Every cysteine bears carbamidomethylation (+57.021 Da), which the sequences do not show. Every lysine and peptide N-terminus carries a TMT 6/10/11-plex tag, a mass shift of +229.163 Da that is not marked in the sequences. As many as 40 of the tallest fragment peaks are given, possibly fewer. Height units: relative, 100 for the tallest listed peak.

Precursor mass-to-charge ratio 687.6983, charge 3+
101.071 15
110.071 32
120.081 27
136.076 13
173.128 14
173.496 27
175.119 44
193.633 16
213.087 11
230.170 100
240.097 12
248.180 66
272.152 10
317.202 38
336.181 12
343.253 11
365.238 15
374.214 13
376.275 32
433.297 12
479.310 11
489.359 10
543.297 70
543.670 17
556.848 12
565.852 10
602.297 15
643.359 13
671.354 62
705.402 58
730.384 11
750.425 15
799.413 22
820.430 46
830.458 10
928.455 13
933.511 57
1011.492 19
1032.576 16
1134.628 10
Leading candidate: SPEQQETVLDGNFIVR (confidence 99%)
Molecular formula: C87[13C]4H146N23[15N]O30
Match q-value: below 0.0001
Assigned peaks: [(101.07, "imm. Q"), (120.08, "imm. F"), (175.12, "y1"), (230.17, "whole tag"), (317.20, "b1"), (543.30, "b3"), (643.36, "a4"), (671.35, "b4"), (705.40, "y6"), (799.41, "b5"), (820.43, "y7"), (928.46, "b6"), (933.51, "y8"), (1011.49, "b7-H2O"), (1032.58, "y9")]

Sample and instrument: Sample origin: Sus scrofa domesticus. Sample details: strain: Large White; material: myocardial tissue. The digestion used trypsin. Instrument: Orbitrap Fusion; fragmentation: HCD.